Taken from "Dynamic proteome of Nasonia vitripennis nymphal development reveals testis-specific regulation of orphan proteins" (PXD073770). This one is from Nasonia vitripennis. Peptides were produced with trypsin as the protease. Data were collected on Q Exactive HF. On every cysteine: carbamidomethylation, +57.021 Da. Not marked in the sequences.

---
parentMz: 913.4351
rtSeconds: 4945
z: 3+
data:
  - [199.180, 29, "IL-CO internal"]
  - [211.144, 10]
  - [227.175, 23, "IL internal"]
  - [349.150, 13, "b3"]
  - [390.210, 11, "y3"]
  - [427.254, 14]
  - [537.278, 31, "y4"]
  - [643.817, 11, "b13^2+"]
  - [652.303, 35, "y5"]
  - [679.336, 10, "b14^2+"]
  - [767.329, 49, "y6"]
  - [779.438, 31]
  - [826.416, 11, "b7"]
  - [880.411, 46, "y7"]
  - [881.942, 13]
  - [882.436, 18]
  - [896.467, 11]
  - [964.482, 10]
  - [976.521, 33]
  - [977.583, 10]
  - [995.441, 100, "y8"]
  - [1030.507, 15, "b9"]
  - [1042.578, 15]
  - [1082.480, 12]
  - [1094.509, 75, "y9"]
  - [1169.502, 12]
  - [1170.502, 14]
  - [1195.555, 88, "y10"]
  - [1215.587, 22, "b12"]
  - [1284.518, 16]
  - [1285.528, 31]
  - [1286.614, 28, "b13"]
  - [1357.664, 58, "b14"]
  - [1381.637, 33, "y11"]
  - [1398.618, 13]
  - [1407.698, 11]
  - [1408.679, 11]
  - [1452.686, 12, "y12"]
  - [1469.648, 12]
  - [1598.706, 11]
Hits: {"GQYILNHGFGGAAAWTVDLDDFTNR": "secure, 99%"}
Mods: none; Elemental formula: C123H176N34O38; Monoisotopic mass: 2737.2885 Da; Error: -1.8 ppm; Intensity explained: 70%; Neutral mass: 2737.283 Da; Stretches of unproven order: G1-Y3, I4-H7, G8-F9, G10-A12, T23-R25